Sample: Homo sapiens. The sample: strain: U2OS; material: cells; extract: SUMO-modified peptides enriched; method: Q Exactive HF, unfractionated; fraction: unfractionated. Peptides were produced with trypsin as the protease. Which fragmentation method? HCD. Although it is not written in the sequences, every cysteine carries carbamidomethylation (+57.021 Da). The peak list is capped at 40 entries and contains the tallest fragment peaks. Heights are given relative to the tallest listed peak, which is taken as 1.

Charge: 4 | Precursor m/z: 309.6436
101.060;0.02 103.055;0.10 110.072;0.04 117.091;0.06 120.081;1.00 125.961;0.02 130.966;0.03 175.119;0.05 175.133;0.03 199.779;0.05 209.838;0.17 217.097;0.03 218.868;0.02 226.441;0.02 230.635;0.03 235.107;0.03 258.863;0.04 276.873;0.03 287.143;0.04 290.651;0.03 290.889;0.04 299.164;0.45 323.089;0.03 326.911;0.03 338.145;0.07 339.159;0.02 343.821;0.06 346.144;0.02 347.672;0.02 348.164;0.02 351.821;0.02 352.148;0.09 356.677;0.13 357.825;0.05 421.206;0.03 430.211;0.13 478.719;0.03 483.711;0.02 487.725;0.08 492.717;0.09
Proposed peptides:
1) FNDFDHRER (prob. 0.99)
PTMs: none
Error: -2.1 ppm
Share of listed intensity explained: 66%
Bond coverage: 6 of 8
Measured neutral mass: 1234.545 Da
Order not shown by the fragments: F1-N2, R7-E8
Peak assignments: 110.072 -> imm H, 120.081 -> imm F, 175.119 -> y1, 199.779 -> y4(3+), 230.635 -> y3(2+), 287.143 -> y6(3+), 290.651 -> y4-NH3(2+), 299.164 -> y4(2+), 347.672 -> y5-H2O(2+), 348.164 -> y5-NH3(2+), 356.677 -> y5(2+), 421.206 -> y6-H2O(2+), 430.211 -> y6(2+), 478.719 -> y7-H2O(2+), 487.725 -> y7(2+)